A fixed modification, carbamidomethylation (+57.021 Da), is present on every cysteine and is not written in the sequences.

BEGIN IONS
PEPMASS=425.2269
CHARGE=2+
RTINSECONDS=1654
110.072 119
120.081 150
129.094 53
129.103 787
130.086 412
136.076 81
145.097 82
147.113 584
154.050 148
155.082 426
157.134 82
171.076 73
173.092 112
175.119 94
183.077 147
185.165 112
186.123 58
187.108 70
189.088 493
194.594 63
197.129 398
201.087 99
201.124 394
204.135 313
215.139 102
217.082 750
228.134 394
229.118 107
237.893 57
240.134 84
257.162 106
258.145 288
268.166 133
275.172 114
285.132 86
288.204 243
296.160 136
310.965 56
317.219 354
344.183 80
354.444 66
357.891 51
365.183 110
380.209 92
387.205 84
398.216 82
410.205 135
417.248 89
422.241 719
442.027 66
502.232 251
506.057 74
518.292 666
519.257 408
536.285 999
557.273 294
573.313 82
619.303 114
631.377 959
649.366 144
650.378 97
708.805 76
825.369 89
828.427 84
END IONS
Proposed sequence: EALNFQK
Match probability: 0.99
Formula: C38H60N10O12 | Cleavages seen: 5 of 6 | Protein: Kinesin-like protein KIF9 (KIF9, Q9HAQ2) | Organism: Homo sapiens | Stretches of unproven order: E1-A2
Identified fragments: Imm-F = 120.08; y1-H2O = 129.10; y1-NH3 = 130.09; y1 = 147.11; a2 = 173.09; b2-H2O = 183.08; b2 = 201.09; y2-H2O = 257.16; y2-NH3 = 258.15; y2 = 275.17; b3-H2O = 296.16; b4-H2O = 410.21; y3 = 422.24; y4-NH3 = 519.26; y4 = 536.29; b5-H2O = 557.27; y5 = 649.37

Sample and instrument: In terms of species, the sample is from Homo sapiens. The protease used was trypsin. Fragmented by HCD.